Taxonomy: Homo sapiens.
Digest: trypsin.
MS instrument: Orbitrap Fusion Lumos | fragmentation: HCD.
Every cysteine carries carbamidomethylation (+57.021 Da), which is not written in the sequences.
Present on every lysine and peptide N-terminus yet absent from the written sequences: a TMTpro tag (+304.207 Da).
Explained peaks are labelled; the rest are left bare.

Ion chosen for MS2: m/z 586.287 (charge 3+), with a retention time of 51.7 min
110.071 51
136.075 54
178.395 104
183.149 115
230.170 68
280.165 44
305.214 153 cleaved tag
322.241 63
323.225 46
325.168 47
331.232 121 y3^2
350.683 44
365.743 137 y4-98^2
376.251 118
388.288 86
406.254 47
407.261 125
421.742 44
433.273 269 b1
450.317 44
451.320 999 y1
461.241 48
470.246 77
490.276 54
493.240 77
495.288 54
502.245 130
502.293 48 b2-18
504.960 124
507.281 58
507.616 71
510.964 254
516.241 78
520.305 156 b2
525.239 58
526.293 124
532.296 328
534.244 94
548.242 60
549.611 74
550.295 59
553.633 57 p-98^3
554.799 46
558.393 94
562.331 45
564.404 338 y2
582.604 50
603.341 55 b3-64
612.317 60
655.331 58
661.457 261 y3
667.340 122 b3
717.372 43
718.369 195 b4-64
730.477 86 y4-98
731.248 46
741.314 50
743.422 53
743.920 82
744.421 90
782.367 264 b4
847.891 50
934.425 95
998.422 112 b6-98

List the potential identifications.
QSM[+15.9949]DM[+15.9949]S[+79.9663]PIK
Confidence in the match: 0.99